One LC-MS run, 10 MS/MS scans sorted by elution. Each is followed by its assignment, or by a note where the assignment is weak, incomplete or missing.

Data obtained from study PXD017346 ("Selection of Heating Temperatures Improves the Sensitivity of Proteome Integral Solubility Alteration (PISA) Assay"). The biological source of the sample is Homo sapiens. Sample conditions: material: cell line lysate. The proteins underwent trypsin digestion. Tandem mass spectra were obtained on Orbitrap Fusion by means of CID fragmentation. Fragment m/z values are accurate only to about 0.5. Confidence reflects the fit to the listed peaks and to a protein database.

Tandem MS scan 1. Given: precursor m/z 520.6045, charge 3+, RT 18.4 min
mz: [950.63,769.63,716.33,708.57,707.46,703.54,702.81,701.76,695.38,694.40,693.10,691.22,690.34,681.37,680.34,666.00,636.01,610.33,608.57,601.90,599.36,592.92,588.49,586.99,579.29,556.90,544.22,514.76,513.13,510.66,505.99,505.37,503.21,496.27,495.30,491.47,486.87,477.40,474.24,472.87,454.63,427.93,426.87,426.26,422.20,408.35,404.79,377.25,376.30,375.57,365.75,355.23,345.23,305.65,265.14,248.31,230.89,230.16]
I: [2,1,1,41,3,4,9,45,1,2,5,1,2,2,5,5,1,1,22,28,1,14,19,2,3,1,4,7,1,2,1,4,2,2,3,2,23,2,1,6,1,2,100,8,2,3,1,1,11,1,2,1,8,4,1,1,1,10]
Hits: not identified

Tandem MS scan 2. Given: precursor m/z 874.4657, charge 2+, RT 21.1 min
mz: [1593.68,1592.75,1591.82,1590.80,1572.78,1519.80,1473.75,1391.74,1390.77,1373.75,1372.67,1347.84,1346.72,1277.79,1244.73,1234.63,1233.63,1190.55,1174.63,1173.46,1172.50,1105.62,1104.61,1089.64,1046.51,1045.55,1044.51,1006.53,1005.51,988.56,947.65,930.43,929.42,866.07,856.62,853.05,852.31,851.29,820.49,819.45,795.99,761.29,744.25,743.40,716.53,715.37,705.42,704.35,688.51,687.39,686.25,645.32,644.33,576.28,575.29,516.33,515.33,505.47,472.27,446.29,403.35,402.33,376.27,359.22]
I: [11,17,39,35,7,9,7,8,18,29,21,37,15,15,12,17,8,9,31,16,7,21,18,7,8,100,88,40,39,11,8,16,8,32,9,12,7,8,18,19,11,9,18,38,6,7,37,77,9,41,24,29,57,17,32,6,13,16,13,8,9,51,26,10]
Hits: {"(+229.16)-GDIEVWDQAEK(+229.16)": 0.99}
Elemental formula: C72[13C]8H124N16[15N]2O25
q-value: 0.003
Protein: Threonine--tRNA ligase 1, cytoplasmic (TARS1, P26639)
Order taken from the database: G1-D2
Assignments: 359.22 [y1-NH3], 376.27 [y1], 402.33 [b2], 403.35 [b2 13C], 505.47 [y2], 515.33 [b3], 644.33 [b4], 645.32 [b4 13C], 687.39 [y4-NH3], 688.51 [y4-NH3 13C], 704.35 [y4], 705.42 [y4 13C], 715.37 [a5], 743.40 [b5], 744.25 [b5 13C], 819.45 [y5], 929.42 [b6], 988.56 [y6-NH3], 1005.51 [y6], 1044.51 [b7], 1104.61 [y7], 1172.50 [b8], 1233.63 [y8], 1346.72 [y9], 1372.67 [b10]

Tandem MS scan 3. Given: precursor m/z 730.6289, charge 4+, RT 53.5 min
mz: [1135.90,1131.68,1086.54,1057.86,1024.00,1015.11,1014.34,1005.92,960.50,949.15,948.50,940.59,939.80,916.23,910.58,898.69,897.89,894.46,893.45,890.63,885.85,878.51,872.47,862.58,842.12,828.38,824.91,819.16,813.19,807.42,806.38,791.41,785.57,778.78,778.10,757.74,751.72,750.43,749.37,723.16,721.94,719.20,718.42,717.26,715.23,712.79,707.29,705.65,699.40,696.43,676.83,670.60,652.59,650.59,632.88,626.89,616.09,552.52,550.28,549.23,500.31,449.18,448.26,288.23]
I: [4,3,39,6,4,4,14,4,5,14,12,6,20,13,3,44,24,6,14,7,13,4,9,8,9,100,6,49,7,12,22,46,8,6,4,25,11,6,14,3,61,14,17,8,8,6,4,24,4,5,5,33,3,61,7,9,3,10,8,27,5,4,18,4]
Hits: {"(+229.16)-LTTPT(-18.01)YGDLNHLVSATMSGVTTC(+57.02)LR": 0.20, "(+229.16)-LT(-18.01)TPTYGDLNHLVSATMSGVTTC(+57.02)LR": 0.20, "(+229.16)-LTT(-18.01)PTYGDLNHLVSATMSGVTTC(+57.02)LR": 0.20, "(+229.16)-LTTPTYGDLNHLVS(-18.01)ATMSGVTTC(+57.02)LR": 0.20}
Assignments for the first candidate: 288.23 [y2], 448.26 [y3], 449.18 [y3 13C], 549.23 [y4], 550.28 [y4 13C], 749.37 [y6], 750.43 [y6 13C], 806.38 [y7], 807.42 [y7 13C], 819.16 [b13²⁺], 862.58 [b14²⁺], 893.45 [y8], 894.46 [y8 13C], 897.89 [b15²⁺], 948.50 [b16²⁺], 1014.34 [b17²⁺], 1086.54 [b19²⁺]

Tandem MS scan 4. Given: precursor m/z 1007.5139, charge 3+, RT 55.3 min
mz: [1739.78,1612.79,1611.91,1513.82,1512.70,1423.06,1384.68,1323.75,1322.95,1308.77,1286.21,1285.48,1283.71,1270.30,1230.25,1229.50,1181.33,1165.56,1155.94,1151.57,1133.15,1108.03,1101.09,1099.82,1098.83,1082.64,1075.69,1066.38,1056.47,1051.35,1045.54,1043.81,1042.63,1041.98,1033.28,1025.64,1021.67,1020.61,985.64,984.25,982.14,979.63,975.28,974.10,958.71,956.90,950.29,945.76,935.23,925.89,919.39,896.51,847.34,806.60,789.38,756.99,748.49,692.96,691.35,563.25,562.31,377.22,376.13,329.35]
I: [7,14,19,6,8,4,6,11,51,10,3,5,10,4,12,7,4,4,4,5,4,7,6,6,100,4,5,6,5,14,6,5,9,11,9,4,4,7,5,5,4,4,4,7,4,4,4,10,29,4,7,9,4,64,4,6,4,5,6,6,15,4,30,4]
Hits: {"(+229.16)-VPELEVEEETQVQEMTLDEWK(+229.16) isolated at M+1": 0.98}
Elemental formula: C127[13C]8H213N27[15N]2O46S
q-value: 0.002
Protein: Intracellular hyaluronan-binding protein 4 (HABP4, Q5JVS0)
Order taken from the database: P2-V6, L17-D18
Assignments: 329.35 [b1], 376.13 [y1], 377.22 [y1 13C], 562.31 [y2], 563.25 [y2 13C], 691.35 [y3], 692.96 [b10²⁺], 756.99 [b11²⁺], 789.38 [y4-NH3], 806.60 [b12²⁺ or y4], 896.51 [b6], 919.39 [y5], 925.89 [b14-H2O²⁺], 935.23 [b14²⁺], 1020.61 [y6], 1021.67 [y6 13C], 1025.64 [b7], 1041.98 [b16-H2O²⁺], 1051.35 [b16²⁺], 1098.83 [b17-H2O²⁺], 1151.57 [y7], 1229.50 [b19²⁺], 1283.71 [b9], 1322.95 [b20²⁺], 1384.68 [b10], 1512.70 [b11], 1513.82 [b11 13C], 1611.91 [b12], 1612.79 [b12 13C], 1739.78 [b13]

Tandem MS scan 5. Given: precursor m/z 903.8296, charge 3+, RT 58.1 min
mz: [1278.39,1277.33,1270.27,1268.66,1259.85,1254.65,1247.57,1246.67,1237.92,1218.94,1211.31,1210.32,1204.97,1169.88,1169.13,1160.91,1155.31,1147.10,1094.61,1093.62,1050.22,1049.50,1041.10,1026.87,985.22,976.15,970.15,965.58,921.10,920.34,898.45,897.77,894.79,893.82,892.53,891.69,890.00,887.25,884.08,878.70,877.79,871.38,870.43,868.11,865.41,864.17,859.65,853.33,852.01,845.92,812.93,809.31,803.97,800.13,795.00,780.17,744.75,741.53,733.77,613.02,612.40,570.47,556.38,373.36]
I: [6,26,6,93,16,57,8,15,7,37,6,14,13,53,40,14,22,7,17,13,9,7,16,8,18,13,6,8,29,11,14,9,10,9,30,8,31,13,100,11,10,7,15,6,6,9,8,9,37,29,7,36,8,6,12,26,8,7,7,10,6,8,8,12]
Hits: {"(+229.16)-LLREELQLLQEQGSYVGEVVR + a sodium ion in place of a proton (+21.982 Da) (site open)": 0.90}
Protein: 26S proteasome regulatory subunit 8 (PSMC5, P62195)
Assignments: 373.36 [y3], 556.38 [b7²⁺], 612.40 [b3], 613.02 [b8²⁺], 733.77 [b10²⁺], 741.53 [b4], 809.31 [b11²⁺], 864.17 [y15²⁺ or b12-H2O²⁺], 870.43 [b5], 871.38 [b5 13C], 892.53 [b13-H2O²⁺], 920.34 [y16²⁺], 965.58 [y9], 976.15 [y17-H2O²⁺], 985.22 [y17²⁺], 1026.87 [b15²⁺], 1049.50 [y18²⁺], 1093.62 [y10 or b7-H2O], 1094.61 [b7-NH3], 1169.13 [b18²⁺], 1218.94 [b19²⁺], 1268.66 [b20²⁺]

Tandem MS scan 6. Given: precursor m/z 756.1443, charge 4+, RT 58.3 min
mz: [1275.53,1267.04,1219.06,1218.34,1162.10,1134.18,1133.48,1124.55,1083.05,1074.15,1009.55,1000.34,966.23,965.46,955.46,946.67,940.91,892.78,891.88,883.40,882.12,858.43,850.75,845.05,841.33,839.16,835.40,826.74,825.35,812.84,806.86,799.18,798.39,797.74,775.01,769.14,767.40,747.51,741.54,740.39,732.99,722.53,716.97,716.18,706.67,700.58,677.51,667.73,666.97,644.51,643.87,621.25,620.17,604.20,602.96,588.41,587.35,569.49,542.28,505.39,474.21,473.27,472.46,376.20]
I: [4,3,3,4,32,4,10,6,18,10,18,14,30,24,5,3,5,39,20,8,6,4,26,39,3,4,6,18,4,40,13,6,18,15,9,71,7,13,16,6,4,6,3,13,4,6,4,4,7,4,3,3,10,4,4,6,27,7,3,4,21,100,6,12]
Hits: {"(+229.16)-TPGTWN(+0.98)HITDQIGMFSFTGLNPK(+229.16)": 0.75, "(+229.16)-TPGTWNHITDQ(+0.98)IGMFSFTGLNPK(+229.16)": 0.05}
Protein: Aspartate aminotransferase, cytoplasmic (GOT1, P17174)
Assignments for the first candidate: 376.20 [y1], 473.27 [y2], 474.21 [y2 13C], 587.35 [y3], 588.41 [y3 13C], 620.17 [b9²⁺ or y9²⁺], 700.58 [y4], 740.39 [y5-NH3], 741.54 [b11²⁺], 798.39 [b12²⁺], 812.84 [y19³⁺], 826.74 [b13²⁺ or y13-NH3²⁺], 858.43 [y6], 891.88 [b14²⁺], 892.78 [y14²⁺], 965.46 [b15²⁺], 1000.34 [b16-H2O²⁺ or b16-NH3²⁺], 1133.48 [b18²⁺]

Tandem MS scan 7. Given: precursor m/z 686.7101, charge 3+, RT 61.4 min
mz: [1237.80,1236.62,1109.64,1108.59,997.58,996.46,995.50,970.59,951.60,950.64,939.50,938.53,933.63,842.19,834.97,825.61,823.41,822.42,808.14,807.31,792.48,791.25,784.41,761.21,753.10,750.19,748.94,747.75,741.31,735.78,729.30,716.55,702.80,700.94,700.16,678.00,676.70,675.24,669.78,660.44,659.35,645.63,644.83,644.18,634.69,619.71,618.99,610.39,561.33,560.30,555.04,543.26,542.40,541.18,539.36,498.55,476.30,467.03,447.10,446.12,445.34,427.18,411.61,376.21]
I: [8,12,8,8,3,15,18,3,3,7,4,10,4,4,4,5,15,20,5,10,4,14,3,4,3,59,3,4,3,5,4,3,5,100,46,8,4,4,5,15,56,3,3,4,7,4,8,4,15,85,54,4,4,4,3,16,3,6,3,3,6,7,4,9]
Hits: {"(+229.16)-EVWFFGLQYVDS(-18.01)K(+229.16)": 0.85}
Elemental formula: C95[13C]8H146N18[15N]2O24
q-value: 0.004
Protein: Radixin (RDX, P35241)
Order taken from the database: E1-F4
Assignments: 376.21 [y1], 445.34 [y2], 498.55 [b6²⁺], 555.04 [b7²⁺], 560.30 [y3], 561.33 [y3 13C], 659.35 [y4], 660.44 [y4 13C], 700.16 [b9²⁺], 750.19 [b10²⁺], 791.25 [b4], 807.31 [b11²⁺], 822.42 [y5], 938.53 [b5], 939.50 [b5 13C], 995.50 [b6], 1108.59 [b7], 1236.62 [b8], 1237.80 [b8 13C]

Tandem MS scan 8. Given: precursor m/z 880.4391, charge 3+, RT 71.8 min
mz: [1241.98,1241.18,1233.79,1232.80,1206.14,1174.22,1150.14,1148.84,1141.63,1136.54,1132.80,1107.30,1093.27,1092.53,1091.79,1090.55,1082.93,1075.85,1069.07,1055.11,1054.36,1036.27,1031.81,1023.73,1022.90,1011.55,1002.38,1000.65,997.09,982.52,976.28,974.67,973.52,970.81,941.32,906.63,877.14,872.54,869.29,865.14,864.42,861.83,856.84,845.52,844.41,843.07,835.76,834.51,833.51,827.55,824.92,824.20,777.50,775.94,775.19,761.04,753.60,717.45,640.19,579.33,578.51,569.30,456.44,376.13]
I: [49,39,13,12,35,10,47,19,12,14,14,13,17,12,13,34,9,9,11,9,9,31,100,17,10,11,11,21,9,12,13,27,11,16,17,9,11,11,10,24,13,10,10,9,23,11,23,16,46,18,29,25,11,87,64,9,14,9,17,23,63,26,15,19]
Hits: no confident match

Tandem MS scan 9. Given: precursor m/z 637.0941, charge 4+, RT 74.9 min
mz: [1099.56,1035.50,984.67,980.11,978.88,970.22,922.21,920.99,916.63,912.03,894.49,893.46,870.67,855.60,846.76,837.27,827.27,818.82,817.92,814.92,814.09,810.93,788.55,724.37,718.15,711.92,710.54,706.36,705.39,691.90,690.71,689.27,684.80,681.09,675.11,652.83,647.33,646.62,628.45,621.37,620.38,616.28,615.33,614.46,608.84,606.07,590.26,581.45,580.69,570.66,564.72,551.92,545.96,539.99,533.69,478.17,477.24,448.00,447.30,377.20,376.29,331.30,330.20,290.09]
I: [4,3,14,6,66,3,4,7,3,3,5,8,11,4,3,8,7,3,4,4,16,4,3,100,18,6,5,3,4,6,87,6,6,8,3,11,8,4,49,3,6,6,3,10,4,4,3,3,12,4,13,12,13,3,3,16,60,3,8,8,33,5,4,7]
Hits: {"(+229.16)-IWC(+57.02)FGPDGT(-18.01)GPNILTDITK(+229.16)": 0.55, "(+229.16)-IWC(+57.02)FGPD(-18.01)GTGPNILTDITK(+229.16)": 0.20, "(+229.16)-IWC(+57.02)FGPDGTGPNILT(-18.01)DITK(+229.16)": 0.10}
Assignments for the first candidate: 376.29 [y1], 377.20 [y1 13C], 447.30 [b5²⁺], 477.24 [y2], 478.17 [y2 13C], 590.26 [y3], 614.46 [b9-H2O²⁺], 689.27 [b3], 705.39 [y4], 788.55 [y5-H2O], 814.09 [b13²⁺], 855.60 [y15²⁺], 870.67 [b14²⁺], 893.46 [b5], 894.49 [b5 13C], 978.88 [b16²⁺]

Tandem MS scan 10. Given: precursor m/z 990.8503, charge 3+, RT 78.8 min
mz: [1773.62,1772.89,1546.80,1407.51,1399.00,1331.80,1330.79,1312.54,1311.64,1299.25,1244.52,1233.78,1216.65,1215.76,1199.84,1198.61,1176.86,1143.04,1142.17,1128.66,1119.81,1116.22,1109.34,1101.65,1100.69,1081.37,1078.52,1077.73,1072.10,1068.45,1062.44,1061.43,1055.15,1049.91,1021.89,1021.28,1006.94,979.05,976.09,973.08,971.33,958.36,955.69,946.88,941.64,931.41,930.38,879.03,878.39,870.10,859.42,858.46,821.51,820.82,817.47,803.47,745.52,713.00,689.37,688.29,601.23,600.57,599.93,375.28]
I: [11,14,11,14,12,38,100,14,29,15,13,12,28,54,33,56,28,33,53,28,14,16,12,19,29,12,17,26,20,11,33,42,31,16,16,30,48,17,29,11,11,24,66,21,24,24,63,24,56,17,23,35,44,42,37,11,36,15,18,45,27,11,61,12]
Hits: {"(+229.16)-ITGMLLEIDN(+0.98)SELLHMLESPESLR": 0.98}
Elemental formula: C126[13C]4H217N30[15N]O43S2
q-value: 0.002
Order taken from the database: I1-L5, E7-I8, S11-E12, P20-E21, S22-L23
Assignments: 375.28 [y3], 599.93 [y10²⁺], 601.23 [y5], 688.29 [y6], 689.37 [y6 13C], 713.00 [y12²⁺], 745.52 [b5], 817.47 [y7], 820.82 [y14²⁺], 858.46 [b6], 859.42 [b6 13C], 878.39 [y15²⁺], 930.38 [y8], 931.41 [y8 13C], 955.69 [b15²⁺], 1021.28 [b16²⁺], 1061.43 [y9], 1062.44 [y9 13C], 1077.73 [b17²⁺], 1100.69 [b8], 1101.65 [b8 13C], 1142.17 [b18²⁺], 1176.86 [b19-H2O²⁺], 1198.61 [y10], 1215.76 [b9], 1216.65 [b9 13C], 1311.64 [y11], 1312.54 [y11 13C], 1330.79 [b10], 1331.80 [b10 13C], 1399.00 [b23²⁺], 1546.80 [b12], 1772.89 [b14]